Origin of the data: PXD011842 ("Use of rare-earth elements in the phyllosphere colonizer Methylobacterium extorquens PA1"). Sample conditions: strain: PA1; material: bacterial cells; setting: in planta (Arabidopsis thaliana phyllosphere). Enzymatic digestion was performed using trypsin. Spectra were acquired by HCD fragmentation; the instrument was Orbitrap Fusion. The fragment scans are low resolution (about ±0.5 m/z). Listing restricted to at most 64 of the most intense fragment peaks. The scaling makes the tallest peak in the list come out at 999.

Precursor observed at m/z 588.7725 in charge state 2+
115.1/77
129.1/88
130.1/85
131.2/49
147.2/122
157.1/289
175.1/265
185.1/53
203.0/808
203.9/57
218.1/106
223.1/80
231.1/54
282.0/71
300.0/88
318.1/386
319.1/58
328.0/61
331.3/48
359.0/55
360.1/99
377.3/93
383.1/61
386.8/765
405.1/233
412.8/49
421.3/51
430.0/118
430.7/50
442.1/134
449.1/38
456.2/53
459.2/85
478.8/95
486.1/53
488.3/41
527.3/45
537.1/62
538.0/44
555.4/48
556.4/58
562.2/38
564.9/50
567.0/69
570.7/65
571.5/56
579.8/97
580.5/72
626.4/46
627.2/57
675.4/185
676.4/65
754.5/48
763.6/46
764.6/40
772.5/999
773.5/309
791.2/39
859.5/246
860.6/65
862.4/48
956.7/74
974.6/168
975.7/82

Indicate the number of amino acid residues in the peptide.
The peptide has 11 residues.

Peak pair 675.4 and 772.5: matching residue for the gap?
The interval measures 97.1 and matches proline (P), residue mass 97.1.

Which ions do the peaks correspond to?
129.1 (y1-H2O), 147.2 (y1), 175.1 (a2), 185.1 (b2-H2O), 203.0 (b2), 218.1 (y2), 300.0 (b3-H2O), 318.1 (b3), 331.3 (y3), 386.8 (y7(2+)), 405.1 (b4), 459.2 (y4), 478.8 (y9-H2O(2+)), 579.8 (precursor-H2O(2+)), 675.4 (y6), 676.4 (y6 isotope), 754.5 (y7-H2O), 772.5 (y7), 773.5 (y7 isotope), 859.5 (y8), 860.6 (y8 isotope), 974.6 (y9), 975.7 (y9 isotope)

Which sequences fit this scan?
SDDSPSEQLAK
Est. probability: 99%

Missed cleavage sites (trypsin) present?
There are none.

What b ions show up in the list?
b2, b3 and b4.